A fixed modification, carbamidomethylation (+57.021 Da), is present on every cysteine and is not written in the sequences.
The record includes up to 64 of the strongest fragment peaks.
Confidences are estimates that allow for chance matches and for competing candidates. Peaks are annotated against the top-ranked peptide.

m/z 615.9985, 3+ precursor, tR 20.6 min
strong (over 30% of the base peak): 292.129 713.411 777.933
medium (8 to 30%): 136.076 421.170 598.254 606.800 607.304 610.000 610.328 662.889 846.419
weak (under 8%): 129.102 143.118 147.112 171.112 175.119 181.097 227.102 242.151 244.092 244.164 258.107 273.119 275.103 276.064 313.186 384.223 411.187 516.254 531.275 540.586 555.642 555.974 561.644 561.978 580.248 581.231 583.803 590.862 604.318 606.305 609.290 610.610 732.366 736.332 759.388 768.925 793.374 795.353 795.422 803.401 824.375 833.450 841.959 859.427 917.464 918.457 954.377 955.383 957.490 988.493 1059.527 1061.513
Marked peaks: 129.102: y1-H2O | 136.076: immonium Y | 143.118: IG-CO internal | 147.112: y1 | 171.112: IG internal | 242.151: GAI internal | 244.164: y2 | 258.107: QE internal | 275.103: b2-NH3 | 292.129: b2 | 313.186: SKP internal | 421.170: b3 | 561.644: y17+++ | 561.978: y17+++ isotope | 590.862: y12++ | 610.000: precursor-H2O+++ | 610.328: precursor-NH3+++ | 662.889: y14++ | 713.411: y15++ | 768.925: y16-H2O++ | 777.933: y16++ | 833.450: y17-NH3++ | 841.959: y17++
Peptide call: YQETGSIRPGAIGGSKPK - 0.90
Calculated mass: 1844.9745 Da
Mass error: -0.4 ppm
Share of listed intensity explained: 61%
Cleavages seen: 7 of 17
Observed mass: 1844.974 Da
Residues the ladder does not order: G5-S6, I7-K16

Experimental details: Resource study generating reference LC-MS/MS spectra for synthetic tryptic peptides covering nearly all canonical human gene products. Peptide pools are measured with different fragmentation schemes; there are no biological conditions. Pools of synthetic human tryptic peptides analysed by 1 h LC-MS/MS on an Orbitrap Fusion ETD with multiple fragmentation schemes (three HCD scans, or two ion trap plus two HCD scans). Experimental condition: run type: standard. Fragmented by HCD. The peptides are synthetic standards.